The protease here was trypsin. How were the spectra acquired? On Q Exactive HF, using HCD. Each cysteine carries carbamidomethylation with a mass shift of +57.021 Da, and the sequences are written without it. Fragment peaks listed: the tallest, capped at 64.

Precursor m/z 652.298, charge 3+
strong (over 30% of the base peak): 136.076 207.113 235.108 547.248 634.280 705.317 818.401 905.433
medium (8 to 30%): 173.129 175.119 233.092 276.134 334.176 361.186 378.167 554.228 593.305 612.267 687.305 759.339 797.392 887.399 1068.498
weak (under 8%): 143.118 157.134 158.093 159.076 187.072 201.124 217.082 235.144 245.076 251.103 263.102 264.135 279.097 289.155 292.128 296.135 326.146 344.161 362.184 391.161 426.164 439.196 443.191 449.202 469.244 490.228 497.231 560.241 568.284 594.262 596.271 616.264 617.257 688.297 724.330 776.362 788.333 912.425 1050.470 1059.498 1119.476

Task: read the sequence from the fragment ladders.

Converting the precursor at m/z 652.298 (3+) to neutral mass gives 1953.872 Da.

y ladder from the C-terminus, baseline water + proton = 19.018:
y1 175.119: +156.101 = R
y ion 361.186: +186.067 = a gap that fits W, or A + D, or E + G (order open)
y ion 490.228: +129.042 = E
y ion 547.248: +57.020 = G
y ion 634.280: +87.032 = S
y ion 705.317: +71.037 = A
y ion 818.401: +113.084 = L/I
y ion 905.433: +87.032 = S
y ion 1068.498: +163.065 = Y
Last y ion to whole peptide (MH+): 886.38 = a stretch that the mass alone does not identify

b ladder from the N-terminus, baseline proton = 1.007:
b2 235.108: +234.101 = a gap that fits A + Y, or F + S, or H + P (order open)
b3 334.176: +99.068 = V
b5 612.267: +278.091 = a gap that fits D + Y, or F + M, or M + M(+15.99) (order open)
b6 759.339: +147.072 = F
b7 887.399: +128.060 = Q

Putting the steps together: [234.101 Da]V[278.091 Da]FQYSLASGE[186.067 Da]R. This is not a full sequence. Each L may be isoleucine.

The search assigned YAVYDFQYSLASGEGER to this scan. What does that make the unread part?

YA weighs 234.100, for the gap of 234.101.
YD weighs 278.090, for the gap of 278.091.
GE weighs 186.064, for the gap of 186.067.
The whole peptide comes to 1953.874 Da, against 1953.872 measured.

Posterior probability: 99%
Marked peaks:
Y immonium 136.076
y1-NH3 158.093
AS internal 159.076
SL-CO internal 173.129
y1 175.119
GE internal 187.072
SL internal 201.124
a2 207.113
YS-H2O internal 233.092
b2 235.108
YS internal 251.103
DF internal 263.102
QY-CO internal 264.135
FQ internal 276.134
YD internal 279.097
QY internal 292.128
b3 334.176
y3 361.186
VYD internal 378.167
DFQ internal 391.161
YDF internal 426.164
FQY internal 439.196
AVYD internal 449.202
y4 490.228
y5 547.248
YDFQ internal 554.228
b5-H2O 594.262
b5 612.267
y6-H2O 616.264
y6-NH3 617.257
y6 634.280
y7-H2O 687.305
y7-NH3 688.297
y7 705.317
b6 759.339
y8 818.401
b7 887.399
y9 905.433
y10 1068.498
b9-H2O 1119.476